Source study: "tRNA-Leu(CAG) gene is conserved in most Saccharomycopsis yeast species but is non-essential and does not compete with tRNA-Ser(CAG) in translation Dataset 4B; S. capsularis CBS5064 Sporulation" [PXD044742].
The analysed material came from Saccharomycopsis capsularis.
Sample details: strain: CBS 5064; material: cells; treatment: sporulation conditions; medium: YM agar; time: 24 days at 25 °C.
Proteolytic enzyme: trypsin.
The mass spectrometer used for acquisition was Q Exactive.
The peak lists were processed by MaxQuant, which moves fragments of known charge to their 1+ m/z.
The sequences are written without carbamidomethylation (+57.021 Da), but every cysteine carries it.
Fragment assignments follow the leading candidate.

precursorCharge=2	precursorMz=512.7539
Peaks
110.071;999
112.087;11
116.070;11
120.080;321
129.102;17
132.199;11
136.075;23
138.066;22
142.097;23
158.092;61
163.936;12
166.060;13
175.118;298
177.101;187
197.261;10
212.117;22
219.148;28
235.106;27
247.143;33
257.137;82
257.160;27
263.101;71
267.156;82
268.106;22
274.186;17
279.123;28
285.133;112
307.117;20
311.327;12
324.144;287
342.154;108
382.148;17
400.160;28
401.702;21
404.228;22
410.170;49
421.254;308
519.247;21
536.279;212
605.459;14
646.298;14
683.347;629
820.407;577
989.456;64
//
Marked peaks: 175.118 y1, 274.186 y2, 421.254 y3, 536.279 y4, 683.347 y5, 820.407 y6, 342.154 b3, 158.092 y1-NH3, 257.160 y2-NH3, 404.228 y3-NH3, 401.702 y6-H2O 2+, 324.144 b3-H2O, 177.101 a2, 219.148 int(FV-CO), 235.106 int(FD-CO), 247.143 int(FV), 257.137 int(FH-CO), 263.101 int(FD), 285.133 int(FH), 400.160 int(HFD), 410.170 int(FDF), 110.071 H immonium, 112.087 R-NH3 immonium, 120.080 F immonium
Top candidate: GFHFDFVR [very high, 99%]
Modified residues: none; Elemental formula: C50H65N13O11; Bonds covered: 6 of 7; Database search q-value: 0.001; Source protein: 5-methyltetrahydropteroyltriglutamate--homocysteine S-methyltransferase (DASC09_046730, A0AAV5QT74); Location: 266-273; Order taken from the database: G1-F2